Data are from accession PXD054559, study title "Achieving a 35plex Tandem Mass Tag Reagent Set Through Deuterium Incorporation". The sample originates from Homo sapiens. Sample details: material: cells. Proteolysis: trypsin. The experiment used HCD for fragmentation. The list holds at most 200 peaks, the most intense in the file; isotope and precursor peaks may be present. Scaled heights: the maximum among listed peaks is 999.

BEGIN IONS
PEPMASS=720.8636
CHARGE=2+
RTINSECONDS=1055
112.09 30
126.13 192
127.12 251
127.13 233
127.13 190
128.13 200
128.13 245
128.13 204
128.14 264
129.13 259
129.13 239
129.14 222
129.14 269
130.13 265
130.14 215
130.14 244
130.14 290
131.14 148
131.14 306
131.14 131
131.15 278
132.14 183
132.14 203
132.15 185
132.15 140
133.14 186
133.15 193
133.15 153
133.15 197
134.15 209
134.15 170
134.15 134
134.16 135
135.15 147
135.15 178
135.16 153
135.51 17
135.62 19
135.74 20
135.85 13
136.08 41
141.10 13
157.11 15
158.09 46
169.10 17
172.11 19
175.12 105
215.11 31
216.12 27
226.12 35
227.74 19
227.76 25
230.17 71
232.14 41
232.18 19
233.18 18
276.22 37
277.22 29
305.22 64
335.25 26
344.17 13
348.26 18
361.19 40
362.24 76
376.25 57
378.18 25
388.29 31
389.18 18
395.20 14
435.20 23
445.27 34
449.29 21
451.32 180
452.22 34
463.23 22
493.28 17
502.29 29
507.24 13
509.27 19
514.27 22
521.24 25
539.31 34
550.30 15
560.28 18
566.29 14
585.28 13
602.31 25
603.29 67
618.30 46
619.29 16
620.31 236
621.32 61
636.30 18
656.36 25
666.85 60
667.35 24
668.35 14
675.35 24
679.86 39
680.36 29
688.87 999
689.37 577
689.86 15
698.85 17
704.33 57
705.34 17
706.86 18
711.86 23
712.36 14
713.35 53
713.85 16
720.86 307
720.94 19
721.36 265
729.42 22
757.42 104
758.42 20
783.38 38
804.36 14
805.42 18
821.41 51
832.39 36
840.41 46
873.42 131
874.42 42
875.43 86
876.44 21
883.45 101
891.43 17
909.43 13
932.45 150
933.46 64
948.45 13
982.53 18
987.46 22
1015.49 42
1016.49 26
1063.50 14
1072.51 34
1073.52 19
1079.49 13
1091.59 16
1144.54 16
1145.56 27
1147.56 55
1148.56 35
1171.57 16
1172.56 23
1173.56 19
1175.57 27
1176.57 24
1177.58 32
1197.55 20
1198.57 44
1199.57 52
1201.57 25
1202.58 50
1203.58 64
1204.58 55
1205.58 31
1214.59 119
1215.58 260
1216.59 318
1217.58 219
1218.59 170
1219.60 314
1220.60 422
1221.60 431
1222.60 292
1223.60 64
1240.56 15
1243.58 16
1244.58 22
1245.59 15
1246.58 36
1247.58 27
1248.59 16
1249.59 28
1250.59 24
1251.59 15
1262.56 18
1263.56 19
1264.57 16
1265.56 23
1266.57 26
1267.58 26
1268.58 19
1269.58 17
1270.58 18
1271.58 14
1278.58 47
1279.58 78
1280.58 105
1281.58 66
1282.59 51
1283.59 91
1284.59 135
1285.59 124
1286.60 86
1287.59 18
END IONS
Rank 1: [TMTpro]-GM[Oxidation]GPGTPAGYGR - 0.99
Modified residues: a TMTpro tag on the N-terminus and oxidation on M2 | Elemental formula: C55[13C]7H98N16[15N]2O19S | Monoisotopic mass: 1439.7152 Da | Mass error: -1.8 ppm | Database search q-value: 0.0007 | Neutral mass: 1439.713 Da | Order not fixed by the main ion series: P4-G5, P7-A8
Labelled peaks: 175.12 -> y1; 232.14 -> y2; 395.20 -> y3; 452.22 -> y4; 620.31 -> y6; 361.19 -> y7²⁺; 875.43 -> y9; 932.45 -> y10; 1079.49 -> y11; 362.24 -> b1; 509.27 -> b2; 566.29 -> b3; 821.41 -> b6; 157.11 -> y1-H2O; 158.09 -> y1-NH3; 215.11 -> y2-NH3; 378.18 -> y3-NH3; 435.20 -> y4-NH3; 603.29 -> y6-NH3; 704.33 -> y7-NH3; 1015.49 -> y11-CH4SO; 445.27 -> b2-CH4SO; 502.29 -> b3-CH4SO; 656.36 -> b5-CH4SO; 757.42 -> b6-CH4SO; 688.87 -> precursor-CH4SO²⁺; 711.86 -> precursor-H2O²⁺; 720.86 -> precursor²⁺; 112.09 -> Imm-R-NH3; 136.08 -> Imm-Y; 305.22 -> cleaved tag; 126.13 -> tag reporter; 127.12 -> tag reporter; 127.13 -> tag reporter; 127.13 -> tag reporter; 128.13 -> tag reporter; 128.13 -> tag reporter; 128.13 -> tag reporter; 128.14 -> tag reporter; 129.13 -> tag reporter; 129.13 -> tag reporter; 129.14 -> tag reporter; 129.14 -> tag reporter; 130.13 -> tag reporter; 130.14 -> tag reporter; 130.14 -> tag reporter; 130.14 -> tag reporter; 131.14 -> tag reporter; 131.14 -> tag reporter; 131.14 -> tag reporter; 131.15 -> tag reporter; 132.14 -> tag reporter; 132.14 -> tag reporter; 132.15 -> tag reporter; 132.15 -> tag reporter; 133.14 -> tag reporter; 133.15 -> tag reporter; 133.15 -> tag reporter; 133.15 -> tag reporter; 134.15 -> tag reporter; 134.15 -> tag reporter; 134.15 -> tag reporter; 134.16 -> tag reporter; 135.15 -> tag reporter; 135.15 -> tag reporter; 135.16 -> tag reporter; 621.32 -> y6 13C; 689.37 -> precursor-CH4SO²⁺ 13C; 689.86 -> precursor-CH4SO²⁺ 13C2; 705.34 -> y7-NH3 13C; 712.36 -> precursor-H2O²⁺ 13C; 721.36 -> precursor²⁺ 13C; 758.42 -> b6-CH4SO 13C; 876.44 -> y9 13C; 933.46 -> y10 13C; 1016.49 -> y11-CH4SO 13C